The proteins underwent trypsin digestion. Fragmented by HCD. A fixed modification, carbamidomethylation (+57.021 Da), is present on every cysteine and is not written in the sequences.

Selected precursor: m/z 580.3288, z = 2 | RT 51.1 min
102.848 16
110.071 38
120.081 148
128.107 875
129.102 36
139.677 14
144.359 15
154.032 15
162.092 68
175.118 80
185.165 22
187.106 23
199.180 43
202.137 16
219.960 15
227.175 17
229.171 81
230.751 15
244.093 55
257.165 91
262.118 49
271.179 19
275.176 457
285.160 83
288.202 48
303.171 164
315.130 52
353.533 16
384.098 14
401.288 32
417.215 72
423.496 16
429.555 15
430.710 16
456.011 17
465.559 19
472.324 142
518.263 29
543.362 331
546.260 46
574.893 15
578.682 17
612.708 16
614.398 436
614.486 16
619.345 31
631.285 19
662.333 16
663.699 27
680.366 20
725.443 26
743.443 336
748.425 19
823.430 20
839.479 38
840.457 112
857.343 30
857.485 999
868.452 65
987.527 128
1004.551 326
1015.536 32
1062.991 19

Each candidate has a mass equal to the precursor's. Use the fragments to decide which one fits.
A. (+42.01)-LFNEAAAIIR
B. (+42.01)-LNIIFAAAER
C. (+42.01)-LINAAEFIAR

Option A: (+42.01)-LFNEAAAIIR. How many b and y ions does each candidate match? 12 for A, 2 for B and 2 for C.

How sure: 99%
Labelled peaks: 857.485: y8+ | 128.107: a1+ | 275.176: a2+ | 614.398: y6+ | 743.443: y7+ | 543.362: y5+ | 1004.551: y9+ | 303.171: b2+ | 120.081: imm F | 472.324: y4+ | 987.527: y9-NH3+ | 840.457: y8-NH3+ | 285.160: b2-H2O+ | 175.118: y1+ | 417.215: b3+ | 244.093: NE internal | 315.130: NEA internal | 262.118: FN internal | 288.202: y2+ | 546.260: b4+ | 199.180: II-CO internal | 839.479: y8-H2O+ | 401.288: y3+ | 518.263: a4+ | 271.179: y2-NH3+ | 227.175: II internal